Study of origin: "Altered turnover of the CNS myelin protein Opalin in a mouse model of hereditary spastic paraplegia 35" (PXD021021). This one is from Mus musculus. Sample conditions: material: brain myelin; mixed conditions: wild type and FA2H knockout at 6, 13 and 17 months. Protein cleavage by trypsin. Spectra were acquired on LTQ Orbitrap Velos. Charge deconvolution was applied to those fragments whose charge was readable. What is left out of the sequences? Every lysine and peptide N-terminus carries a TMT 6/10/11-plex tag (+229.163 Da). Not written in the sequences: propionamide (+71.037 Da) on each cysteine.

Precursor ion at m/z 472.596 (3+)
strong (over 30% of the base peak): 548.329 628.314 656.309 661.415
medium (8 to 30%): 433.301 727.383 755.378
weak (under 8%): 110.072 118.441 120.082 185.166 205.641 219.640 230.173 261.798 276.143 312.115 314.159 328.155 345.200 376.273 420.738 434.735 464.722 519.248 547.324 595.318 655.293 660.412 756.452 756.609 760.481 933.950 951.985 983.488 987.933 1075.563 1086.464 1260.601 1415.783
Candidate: DCHVIDGK - 99%
Chemical formula: C55[13C]8H104N14[15N]2O18S | Monoisotopic mass: 1414.7644 Da | Matched intensity: 87% | Bonds covered: 6 of 7 | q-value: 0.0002 | Observed mass: 1414.766 Da | Residues whose order the peaks leave open: G7-K8
Interpreted peaks:
- imm(H), 110.07
- cleaved tag, 230.17
- internal CH, 312.12
- b1, 345.20
- y2, 433.30
- b5++, 434.74
- b2, 519.25
- y3, 548.33
- a3, 628.31
- b3, 656.31
- y4, 661.42
- a4, 727.38
- b4, 755.38
- y5, 760.48
- b6, 983.49
- prec, 1415.78